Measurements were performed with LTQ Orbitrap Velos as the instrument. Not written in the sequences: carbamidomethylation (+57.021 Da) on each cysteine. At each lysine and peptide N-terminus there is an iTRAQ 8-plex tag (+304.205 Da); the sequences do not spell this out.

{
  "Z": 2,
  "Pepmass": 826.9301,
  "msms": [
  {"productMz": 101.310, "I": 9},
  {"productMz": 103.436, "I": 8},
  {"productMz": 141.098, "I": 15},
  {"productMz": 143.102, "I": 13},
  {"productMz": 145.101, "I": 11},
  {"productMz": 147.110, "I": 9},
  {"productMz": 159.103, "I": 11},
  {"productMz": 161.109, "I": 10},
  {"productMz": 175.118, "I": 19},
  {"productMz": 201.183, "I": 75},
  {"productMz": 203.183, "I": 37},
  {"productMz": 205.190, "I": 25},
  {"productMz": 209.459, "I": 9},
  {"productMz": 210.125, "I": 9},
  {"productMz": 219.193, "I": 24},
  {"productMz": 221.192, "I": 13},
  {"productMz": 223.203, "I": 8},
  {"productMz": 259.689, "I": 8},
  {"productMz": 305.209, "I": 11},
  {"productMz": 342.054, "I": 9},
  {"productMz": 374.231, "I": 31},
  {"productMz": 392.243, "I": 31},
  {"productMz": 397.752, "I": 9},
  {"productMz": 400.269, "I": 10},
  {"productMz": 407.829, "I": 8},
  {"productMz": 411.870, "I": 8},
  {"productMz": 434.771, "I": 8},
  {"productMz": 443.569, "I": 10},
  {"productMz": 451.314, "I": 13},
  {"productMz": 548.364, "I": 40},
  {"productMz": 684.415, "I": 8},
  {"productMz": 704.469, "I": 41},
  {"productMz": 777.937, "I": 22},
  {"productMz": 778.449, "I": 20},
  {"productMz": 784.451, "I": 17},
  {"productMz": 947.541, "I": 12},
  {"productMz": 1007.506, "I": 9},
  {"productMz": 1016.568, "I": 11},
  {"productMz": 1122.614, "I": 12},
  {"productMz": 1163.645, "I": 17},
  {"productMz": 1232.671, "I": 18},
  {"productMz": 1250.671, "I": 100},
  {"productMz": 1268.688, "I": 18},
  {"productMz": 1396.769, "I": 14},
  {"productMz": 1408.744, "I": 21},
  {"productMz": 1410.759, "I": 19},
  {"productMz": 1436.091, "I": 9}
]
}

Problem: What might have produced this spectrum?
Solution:
* SFS(+79.97)QDRPK - 0.95

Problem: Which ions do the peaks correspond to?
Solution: 305.209 cleaved tag, 392.243 b(1), 451.314 y(1), 548.364 y(2), 704.469 y(3), 777.937 p-H3PO4++, 778.449 p-H3PO4++ isotope, 947.541 y(5), 1007.506 b(6)-H3PO4, 1016.568 y(6)-H3PO4, 1163.645 y(7)-H3PO4